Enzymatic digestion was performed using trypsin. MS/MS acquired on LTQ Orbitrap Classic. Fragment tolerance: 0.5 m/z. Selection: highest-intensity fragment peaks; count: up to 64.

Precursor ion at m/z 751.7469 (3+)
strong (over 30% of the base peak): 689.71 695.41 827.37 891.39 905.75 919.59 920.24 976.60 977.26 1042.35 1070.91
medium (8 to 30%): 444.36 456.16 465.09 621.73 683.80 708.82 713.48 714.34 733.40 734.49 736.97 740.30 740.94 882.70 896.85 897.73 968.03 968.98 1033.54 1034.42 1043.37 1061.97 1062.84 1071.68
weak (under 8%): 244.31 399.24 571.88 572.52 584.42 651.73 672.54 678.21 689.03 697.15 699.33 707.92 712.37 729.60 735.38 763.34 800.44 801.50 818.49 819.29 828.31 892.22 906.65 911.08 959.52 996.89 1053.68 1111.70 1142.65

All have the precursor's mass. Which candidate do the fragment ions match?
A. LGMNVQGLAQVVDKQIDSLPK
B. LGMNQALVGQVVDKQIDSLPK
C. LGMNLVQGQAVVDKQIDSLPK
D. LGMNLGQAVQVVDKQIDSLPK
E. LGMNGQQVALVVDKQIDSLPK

Which one? E, LGMNGQQVALVVDKQIDSLPK. A count of matched b and y ions gives 16 for A, 19 for B, 16 for C, 18 for D and 23 for E.

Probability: 0.99
Peak annotations:
  244.31 y2
  444.36 y4
  672.54 y6
  800.44 y7
  465.09 y8++
  1142.65 y10
  571.88 y10++
  621.73 y11++
  678.21 y12++
  713.48 y13++
  827.37 y15++
  891.39 y16++
  919.59 y17++
  976.60 y18++
  1042.35 y19++
  695.41 y19+++
  1070.91 y20++
  714.34 y20+++
  1111.70 b11
  905.75 b17++
  399.24 b4-NH3
  456.16 b5-NH3
  712.37 b7-NH3
  968.03 y18-NH3++ or y18-H2O++
  801.50 y7 M+1